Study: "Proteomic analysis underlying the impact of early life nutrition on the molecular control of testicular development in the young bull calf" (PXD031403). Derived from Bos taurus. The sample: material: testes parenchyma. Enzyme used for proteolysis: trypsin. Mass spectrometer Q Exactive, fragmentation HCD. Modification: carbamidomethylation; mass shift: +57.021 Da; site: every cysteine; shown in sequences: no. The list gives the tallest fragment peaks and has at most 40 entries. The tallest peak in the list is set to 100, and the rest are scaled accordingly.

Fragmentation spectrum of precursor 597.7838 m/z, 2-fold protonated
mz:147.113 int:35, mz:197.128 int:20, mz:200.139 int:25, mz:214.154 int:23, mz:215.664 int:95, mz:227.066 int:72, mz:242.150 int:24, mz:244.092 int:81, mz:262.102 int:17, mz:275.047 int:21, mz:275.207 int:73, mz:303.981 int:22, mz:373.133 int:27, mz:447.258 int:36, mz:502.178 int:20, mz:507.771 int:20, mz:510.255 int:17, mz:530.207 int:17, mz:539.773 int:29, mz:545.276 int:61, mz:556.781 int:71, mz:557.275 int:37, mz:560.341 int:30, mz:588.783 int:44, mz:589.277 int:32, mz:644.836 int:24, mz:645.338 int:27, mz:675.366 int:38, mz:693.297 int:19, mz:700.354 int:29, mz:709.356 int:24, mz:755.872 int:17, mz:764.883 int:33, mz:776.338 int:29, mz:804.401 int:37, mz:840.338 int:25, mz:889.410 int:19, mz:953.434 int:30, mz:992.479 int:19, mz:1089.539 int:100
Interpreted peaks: y_5 = 693.297; y_6 = 840.338; y_7 = 953.434; b_2 = 242.150; y_6-CH4SO = 776.338; a_2 = 214.154; prec-H2O 2+ = 588.783; prec-NH3 2+ = 589.277
Top hit: QLIM(+15.99)QNEM(+15.99)R, probability 0.90
Elemental formula: C47H83N15O17S2 | Calculated monoisotopic mass: 1193.5533 Da | Precursor mass error: -0.2 ppm | Bond coverage: 3 of 8 | Protein: Plasminogen receptor with a C-terminal lysine (PLGRKT, F6Q722) | Location: 46-54 | Taxon: Bos taurus | Order not fixed by the main ion series: Q1-L2, Q5-R9